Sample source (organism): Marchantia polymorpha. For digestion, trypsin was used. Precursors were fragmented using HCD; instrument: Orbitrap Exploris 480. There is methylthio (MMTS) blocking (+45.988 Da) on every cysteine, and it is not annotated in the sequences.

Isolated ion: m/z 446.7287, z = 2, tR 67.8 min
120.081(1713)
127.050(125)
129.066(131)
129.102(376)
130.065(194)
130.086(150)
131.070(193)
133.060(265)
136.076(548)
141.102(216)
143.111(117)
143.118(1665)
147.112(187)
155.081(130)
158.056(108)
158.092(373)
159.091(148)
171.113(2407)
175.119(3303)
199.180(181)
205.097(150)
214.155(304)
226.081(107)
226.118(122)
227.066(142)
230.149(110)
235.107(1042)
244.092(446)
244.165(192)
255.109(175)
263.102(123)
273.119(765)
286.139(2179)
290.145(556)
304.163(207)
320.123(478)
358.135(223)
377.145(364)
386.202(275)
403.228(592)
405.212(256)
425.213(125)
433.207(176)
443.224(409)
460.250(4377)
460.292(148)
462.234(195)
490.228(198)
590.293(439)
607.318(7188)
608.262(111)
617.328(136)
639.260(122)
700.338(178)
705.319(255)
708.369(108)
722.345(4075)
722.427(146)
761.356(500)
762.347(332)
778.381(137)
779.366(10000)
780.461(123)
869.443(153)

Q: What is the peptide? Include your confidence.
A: LGDFGLDR 0.99

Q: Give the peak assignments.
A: 175.119: y1, 290.145: y2, 403.228: y3, 460.250: y4, 607.318: y5, 304.163: y5²⁺, 722.345: y6, 779.366: y7, 171.113: b2, 286.139: b3, 433.207: b4, 490.228: b5, 158.092: y1-NH3, 273.119: y2-NH3, 386.202: y3-NH3, 443.224: y4-NH3, 590.293: y5-NH3, 705.319: y6-NH3, 761.356: y7-H2O, 762.347: y7-NH3, 143.118: a2, 405.212: a4, 462.234: a5, 205.097: int FG, 235.107: int DF-CO, 263.102: int DF, 320.123: int GDF, 377.145: int GDFG, 120.081: imm F

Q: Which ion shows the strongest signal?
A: At m/z 779.366 the ion is y7, which denotes the last 7 residues (GDFGLDR), charge 1+.

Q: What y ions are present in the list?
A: y1, y2, y3, y4, y5, y6 and y7.